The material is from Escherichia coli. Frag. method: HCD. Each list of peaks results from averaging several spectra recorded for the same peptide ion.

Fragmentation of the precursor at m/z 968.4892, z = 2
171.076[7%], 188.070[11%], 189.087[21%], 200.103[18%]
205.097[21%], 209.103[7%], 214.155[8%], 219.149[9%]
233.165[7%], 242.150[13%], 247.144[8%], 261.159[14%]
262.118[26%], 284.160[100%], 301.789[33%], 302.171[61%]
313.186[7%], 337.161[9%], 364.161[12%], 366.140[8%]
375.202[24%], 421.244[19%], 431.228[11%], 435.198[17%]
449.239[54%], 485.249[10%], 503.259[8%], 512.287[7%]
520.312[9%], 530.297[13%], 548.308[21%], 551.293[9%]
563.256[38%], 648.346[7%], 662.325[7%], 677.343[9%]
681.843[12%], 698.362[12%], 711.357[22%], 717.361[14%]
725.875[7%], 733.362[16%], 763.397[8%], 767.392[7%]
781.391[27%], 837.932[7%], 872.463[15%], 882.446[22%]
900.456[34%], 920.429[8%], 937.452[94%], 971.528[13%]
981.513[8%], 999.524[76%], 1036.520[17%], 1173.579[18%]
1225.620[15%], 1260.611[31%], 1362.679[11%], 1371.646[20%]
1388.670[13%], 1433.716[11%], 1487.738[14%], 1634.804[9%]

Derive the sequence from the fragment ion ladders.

A neutral mass of 1934.964 Da follows from the precursor at m/z 968.4892 with charge 2+.

The y ions, taken from the C-terminus, build up from water plus a proton (19.018):
y1 205.097: +186.079 = W
y2 262.118: +57.021 = G
y3 375.202: +113.084 = L/I
y4 503.259: +128.057 = Q
y6 711.357: +208.098 = a mass that would fit A + H
y8 937.452: +226.095 = a mass that would fit E + P
y9 1036.520: +99.068 = V
y10 1173.579: +137.059 = H
y11 1260.611: +87.032 = S
y12 1388.670: +128.059 = Q
y13 1487.738: +99.068 = V
y14 1634.804: +147.066 = F
Subtract the last y ion from the whole peptide (MH+): 301.17 = an unresolved gap

Series: b; read from: N-terminus; start: a proton (1.007):
b2 189.087: +188.080 = a mass that would fit G + M, or S + T
b3 302.171: +113.084 = L/I
b4 449.239: +147.068 = F
b5 548.308: +99.069 = V
b7 763.397: +215.089 = a mass that would fit N + T, or Q + S
b8 900.456: +137.059 = H
b9 999.524: +99.068 = V
b11 1225.620: +226.096 = a mass that would fit E + P
b12 1362.679: +137.059 = H
b13 1433.716: +71.037 = A

What the steps support is [188.080]LFVQSHV[226.096]HAQLGW; they leave the rest open. I and L are not distinguished.

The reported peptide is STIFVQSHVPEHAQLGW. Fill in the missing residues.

Gap 188.080 -> ST (188.080)
Gap 226.096 -> PE (226.095)
Its calculated mass is 1934.964 Da, and the precursor gives 1934.964.

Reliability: very strong, 99%
Fragment annotation:
171.076 → b2-H2O
189.087 → b2
200.103 → int. AQ
205.097 → y1
209.103 → int. HA
214.155 → int. QL-CO
219.149 → int. FV-CO
233.165 → int. IF-CO
242.150 → int. QL
247.144 → int. FV
261.159 → int. IF
262.118 → y2
284.160 → b3-H2O
302.171 → b3
313.186 → int. AQL
337.161 → int. HAQ
364.161 → int. PEH
375.202 → y3
421.244 → a4
431.228 → b4-H2O
435.198 → int. PEHA
449.239 → b4
485.249 → y4-H2O
503.259 → y4
520.312 → a5
530.297 → b5-H2O
548.308 → b5
563.256 → int. PEHAQ
681.843 → b12++
711.357 → y6
717.361 → b13++
763.397 → b7
781.391 → b14++
837.932 → b15++
872.463 → a8
882.446 → b8-H2O
900.456 → b8
920.429 → y8-NH3
937.452 → y8
971.528 → a9
981.513 → b9-H2O
999.524 → b9
1036.520 → y9
1173.579 → y10
1225.620 → b11
1260.611 → y11
1362.679 → b12
1371.646 → y12-NH3
1388.670 → y12
1433.716 → b13
1487.738 → y13
1634.804 → y14